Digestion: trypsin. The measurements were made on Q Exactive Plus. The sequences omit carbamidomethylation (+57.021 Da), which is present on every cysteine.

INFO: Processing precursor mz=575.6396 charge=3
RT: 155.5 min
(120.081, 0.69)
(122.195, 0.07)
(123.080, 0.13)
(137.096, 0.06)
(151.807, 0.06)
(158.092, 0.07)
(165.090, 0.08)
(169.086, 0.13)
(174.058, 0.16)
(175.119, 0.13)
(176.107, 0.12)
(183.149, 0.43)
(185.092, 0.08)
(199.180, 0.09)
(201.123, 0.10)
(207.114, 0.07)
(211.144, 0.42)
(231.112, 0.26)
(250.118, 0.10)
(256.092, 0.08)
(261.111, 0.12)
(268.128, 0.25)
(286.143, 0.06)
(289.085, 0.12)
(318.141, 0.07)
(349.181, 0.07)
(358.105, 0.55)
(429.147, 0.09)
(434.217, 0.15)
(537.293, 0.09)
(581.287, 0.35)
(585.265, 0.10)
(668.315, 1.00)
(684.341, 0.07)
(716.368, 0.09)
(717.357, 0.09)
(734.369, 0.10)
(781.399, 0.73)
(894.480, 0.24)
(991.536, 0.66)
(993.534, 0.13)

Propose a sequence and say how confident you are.
- FTSPSTLPLISFMQR, 0.99

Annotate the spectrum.
- 120.081: immonium F
- 158.092: y1-NH3
- 175.119: y1
- 183.149: int LP-CO
- 185.092: int SP
- 201.123: int IS
- 211.144: int LP
- 231.112: b2-H2O
- 318.141: b3-H2O
- 434.217: y3
- 581.287: y4
- 668.315: y5
- 716.368: b7-H2O
- 734.369: b7
- 781.399: y6
- 894.480: y7
- 991.536: y8

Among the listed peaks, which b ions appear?
b7.

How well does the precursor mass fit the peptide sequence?
The m/z should be 575.6395 in theory, so the error is +0.1 ppm.

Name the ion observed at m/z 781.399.
m/z 781.399, ion y6, the last 6 residues (ISFMQR), charge 1+.